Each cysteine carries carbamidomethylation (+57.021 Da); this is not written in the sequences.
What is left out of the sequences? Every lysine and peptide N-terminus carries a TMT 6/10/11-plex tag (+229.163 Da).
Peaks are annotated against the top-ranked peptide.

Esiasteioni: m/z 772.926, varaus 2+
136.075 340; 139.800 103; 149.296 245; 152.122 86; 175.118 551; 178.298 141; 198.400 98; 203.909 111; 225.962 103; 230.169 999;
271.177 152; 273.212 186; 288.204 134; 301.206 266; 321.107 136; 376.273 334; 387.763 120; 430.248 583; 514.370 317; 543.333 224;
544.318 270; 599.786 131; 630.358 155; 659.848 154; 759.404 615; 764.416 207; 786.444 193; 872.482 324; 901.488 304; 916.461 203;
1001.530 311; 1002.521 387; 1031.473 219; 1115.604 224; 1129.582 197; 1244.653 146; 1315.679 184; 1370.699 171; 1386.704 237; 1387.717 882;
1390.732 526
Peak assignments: 175.118 = y1, 288.204 = y2, 544.318 = y4, 786.444 = y6, 1002.521 = y8, 1115.604 = y9, 1244.653 = y10, 301.206 = b1, 430.248 = b2, 543.333 = b3, 630.358 = b4, 759.404 = b5, 872.482 = b6, 1001.530 = b7, 1129.582 = b8, 271.177 = y2-NH3, 273.212 = a1, 764.416 = prec-NH3++, 230.169 = cleaved tag
First choice: AELSELEQQIR (prob. 99%)
Modified residues: only the fixed ones
Intensity explained: 54%
Protein's organism: Mus musculus
Neutral mass: 1543.837 Da
Order not shown by the fragments: none

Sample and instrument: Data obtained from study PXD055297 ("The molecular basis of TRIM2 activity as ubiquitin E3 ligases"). Species listed for the study: Homo sapiens and Mus musculus. Protease used: trypsin. Fragmentation used: HCD.